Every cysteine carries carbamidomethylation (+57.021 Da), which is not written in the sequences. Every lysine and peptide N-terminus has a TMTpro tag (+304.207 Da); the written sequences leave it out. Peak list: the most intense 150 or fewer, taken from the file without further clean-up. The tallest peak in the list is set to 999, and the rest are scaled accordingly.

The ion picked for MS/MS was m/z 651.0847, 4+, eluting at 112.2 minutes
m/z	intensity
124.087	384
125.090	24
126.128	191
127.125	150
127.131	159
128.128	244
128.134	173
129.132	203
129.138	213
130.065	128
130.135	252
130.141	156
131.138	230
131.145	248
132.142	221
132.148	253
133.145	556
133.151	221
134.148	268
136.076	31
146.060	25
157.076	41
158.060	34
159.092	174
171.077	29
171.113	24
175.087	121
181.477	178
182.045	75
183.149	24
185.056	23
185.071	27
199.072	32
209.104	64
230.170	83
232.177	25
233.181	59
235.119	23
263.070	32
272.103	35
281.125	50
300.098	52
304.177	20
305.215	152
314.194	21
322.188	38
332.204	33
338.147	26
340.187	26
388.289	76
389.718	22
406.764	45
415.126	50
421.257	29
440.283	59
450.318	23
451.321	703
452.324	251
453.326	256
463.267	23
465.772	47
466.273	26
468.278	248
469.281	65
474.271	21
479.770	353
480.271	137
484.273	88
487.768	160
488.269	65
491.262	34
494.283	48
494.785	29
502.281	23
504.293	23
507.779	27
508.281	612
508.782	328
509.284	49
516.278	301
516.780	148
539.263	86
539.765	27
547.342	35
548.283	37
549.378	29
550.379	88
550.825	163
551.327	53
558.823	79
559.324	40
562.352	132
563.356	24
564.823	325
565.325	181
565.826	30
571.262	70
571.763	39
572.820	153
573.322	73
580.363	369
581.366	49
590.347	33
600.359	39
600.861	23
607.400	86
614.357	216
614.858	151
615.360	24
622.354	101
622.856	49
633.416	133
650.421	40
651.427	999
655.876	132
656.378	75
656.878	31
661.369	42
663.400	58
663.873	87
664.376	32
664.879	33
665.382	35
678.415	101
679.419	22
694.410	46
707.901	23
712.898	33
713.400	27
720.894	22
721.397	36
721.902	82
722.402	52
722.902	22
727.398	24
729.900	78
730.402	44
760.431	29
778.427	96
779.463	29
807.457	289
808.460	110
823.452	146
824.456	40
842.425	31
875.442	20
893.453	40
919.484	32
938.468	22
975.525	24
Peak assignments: y1+ +K (451.321) | y2+ +E (580.363) | y3+ +M(ox) (727.398) | y4+ +D (842.425) | b1+ +Y (468.278) | b3+ +PI (678.415) | b4+ +E (807.457) | b8++ (614.357) | b10++ +TN (721.902) | y2-H2O+ (562.352) | y3-CH4SO+ (663.400) | y4-CH4SO+ (778.427) | y5-CH4SO+ (893.453) | y6-H2O++ (571.262) | b9-H2O++ (655.876) | b10-H2O++ (712.898) | a1+ (440.283) | a4+ (779.463) | internal PIE (340.187) | internal HGII (421.257) | imm Y (136.076) | imm W (159.092) | whole tag (305.215) | reporter (126.128) | reporter (127.125) | reporter (127.131) | reporter (128.128) | reporter (128.134) | reporter (129.132) | reporter (129.138) | reporter (130.135) | reporter (130.141) | reporter (131.138) | reporter (131.145) | reporter (132.142) | reporter (132.148) | reporter (133.145) | reporter (133.151) | reporter (134.148) | y1+ M+1 (452.324) | b1+ M+1 (469.281) | y2-H2O+ M+1 (563.356) | y6-H2O++ M+1 (571.763) | y2+ M+1 (581.366) | b8++ M+1 (614.858) | b8++ M+2 (615.360) | b9-H2O++ M+1 (656.378) | b9-H2O++ M+2 (656.878) | b3+ M+1 (679.419) | b10-H2O++ M+1 (713.400) | b10++ M+1 (722.402) | b10++ M+2 (722.902) | b4+ M+1 (808.460)
Call: YPIEHGIITNW(ox)DDM(ox)EK [70%] or anything else [30%]

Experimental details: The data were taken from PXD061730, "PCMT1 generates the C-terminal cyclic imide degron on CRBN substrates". The study's record names Homo sapiens and Mus musculus. The sample: run type: fraction series; material: hippocampus; tmt channels: wild type and Crbn knockout mice (4 each); fraction: 7. Peptides were produced with trypsin as the protease. Spectra were acquired by HCD fragmentation; the instrument was Orbitrap Eclipse.